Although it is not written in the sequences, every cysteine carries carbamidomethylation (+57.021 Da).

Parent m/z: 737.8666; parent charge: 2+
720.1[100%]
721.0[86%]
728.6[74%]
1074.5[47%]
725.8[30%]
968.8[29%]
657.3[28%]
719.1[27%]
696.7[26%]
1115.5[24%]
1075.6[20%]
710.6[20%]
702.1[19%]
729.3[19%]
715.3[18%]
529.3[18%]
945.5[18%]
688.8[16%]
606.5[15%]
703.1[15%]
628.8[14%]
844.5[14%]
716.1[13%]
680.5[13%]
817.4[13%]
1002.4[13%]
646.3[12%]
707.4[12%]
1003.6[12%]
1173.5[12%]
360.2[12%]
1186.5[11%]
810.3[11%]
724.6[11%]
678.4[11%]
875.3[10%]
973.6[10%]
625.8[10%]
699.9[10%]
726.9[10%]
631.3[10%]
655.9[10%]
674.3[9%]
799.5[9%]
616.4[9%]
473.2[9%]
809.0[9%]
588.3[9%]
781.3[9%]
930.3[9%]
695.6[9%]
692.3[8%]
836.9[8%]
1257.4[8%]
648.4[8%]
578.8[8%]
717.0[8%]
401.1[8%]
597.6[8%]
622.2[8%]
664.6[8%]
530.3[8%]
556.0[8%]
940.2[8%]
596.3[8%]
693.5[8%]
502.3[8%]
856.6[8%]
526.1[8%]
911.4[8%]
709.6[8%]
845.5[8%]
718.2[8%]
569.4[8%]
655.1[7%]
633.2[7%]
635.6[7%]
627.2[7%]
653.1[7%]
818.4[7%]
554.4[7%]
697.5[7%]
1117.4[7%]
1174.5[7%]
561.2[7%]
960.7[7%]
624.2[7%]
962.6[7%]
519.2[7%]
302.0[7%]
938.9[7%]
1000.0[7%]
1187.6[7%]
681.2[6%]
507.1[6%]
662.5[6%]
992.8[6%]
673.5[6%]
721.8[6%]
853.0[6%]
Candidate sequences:
* DGEVTEEELIAAAK (near certain)
Modifications: none
Molecular formula: C62H103N15O26
Theoretical neutral mass: 1473.7199 Da
Precursor error: -0.8 ppm
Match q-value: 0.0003
Stretches of unproven order: G2-E3, E8-L9, A13-K14
Peak annotations:
| m/z | ion |
|---|---|
| 360.2 | y4 |
| 473.2 | y5 +I |
| 715.3 | y7 +EL |
| 844.5 | y8 +E |
| 973.6 | y9 +E |
| 1074.5 | y10 +T |
| 1173.5 | y11 +V |
| 680.5 | y13^2+ +GE |
| 302.0 | b3 +DGE |
| 401.1 | b4 +V |
| 502.3 | b5 +T |
| 631.3 | b6 +E |
| 1002.4 | b9 +EEL |
| 1115.5 | b10 +I |
| 1186.5 | b11 +A |
| 1257.4 | b12 +A |
| 569.4 | y6-17 |
| 728.6 | prec-18^2+ |
| 845.5 | y8 isotope |
| 1075.6 | y10 isotope |
| 1174.5 | y11 isotope |
| 1187.6 | b11 isotope |

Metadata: Enzymatic digestion was performed using trypsin. These are CID spectra. Expect fragment mass errors of up to 0.5 m/z.